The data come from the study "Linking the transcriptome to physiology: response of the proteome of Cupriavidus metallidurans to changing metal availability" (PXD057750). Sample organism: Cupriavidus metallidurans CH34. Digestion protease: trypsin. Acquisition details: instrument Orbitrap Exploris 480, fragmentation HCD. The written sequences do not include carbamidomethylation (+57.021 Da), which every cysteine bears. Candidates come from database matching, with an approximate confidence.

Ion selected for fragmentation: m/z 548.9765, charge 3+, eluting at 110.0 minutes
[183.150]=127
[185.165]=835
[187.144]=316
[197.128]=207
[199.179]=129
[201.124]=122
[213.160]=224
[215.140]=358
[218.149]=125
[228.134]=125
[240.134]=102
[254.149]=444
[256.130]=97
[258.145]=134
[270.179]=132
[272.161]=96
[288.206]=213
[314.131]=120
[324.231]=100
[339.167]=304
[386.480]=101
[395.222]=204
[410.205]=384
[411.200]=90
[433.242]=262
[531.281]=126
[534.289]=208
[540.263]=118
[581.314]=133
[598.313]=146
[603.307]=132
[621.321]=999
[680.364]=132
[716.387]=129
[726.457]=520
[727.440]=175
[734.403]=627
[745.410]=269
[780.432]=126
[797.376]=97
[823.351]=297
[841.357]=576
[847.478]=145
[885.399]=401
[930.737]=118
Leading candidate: ELNALGVTLLSTGGTAK, 90%
Modified residues: none; Formula: C71H125N19O25; Backbone bonds with an ion: 7 of 16; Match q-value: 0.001; Protein match: Bifunctional purine biosynthesis protein PurH (purH, Q1LRB3); Protein positions: 21-37; Organism: Cupriavidus metallidurans; Precursor neutral mass: 1643.908 Da
Matched peaks:
[183.150]=127 [?]
[185.165]=835 [?]
[187.144]=316 [?]
[197.128]=207 [?]
[199.179]=129 [?]
[201.124]=122 [y2-NH3]
[213.160]=224 [?]
[215.140]=358 [a2]
[218.149]=125 [y2]
[228.134]=125 [?]
[240.134]=102 [int GVT-H2O]
[254.149]=444 [?]
[256.130]=97 [?]
[258.145]=134 [int GVT]
[270.179]=132 [int LGV]
[272.161]=96 [?]
[288.206]=213 [?]
[314.131]=120 [?]
[324.231]=100 [?]
[339.167]=304 [b3-H2O]
[386.480]=101 [?]
[395.222]=204 [?]
[410.205]=384 [b4-H2O]
[411.200]=90 [?]
[433.242]=262 [y5]
[531.281]=126 [?]
[534.289]=208 [y6]
[540.263]=118 [?]
[581.314]=133 [?]
[598.313]=146 [b6]
[603.307]=132 [y7-H2O]
[621.321]=999 [y7]
[680.364]=132 [b7-NH3]
[716.387]=129 [y8-H2O]
[726.457]=520 [?]
[727.440]=175 [?]
[734.403]=627 [y8]
[745.410]=269 [?]
[780.432]=126 [b8-H2O]
[797.376]=97 [?]
[823.351]=297 [?]
[841.357]=576 [?]
[847.478]=145 [y9]
[885.399]=401 [?]
[930.737]=118 [?]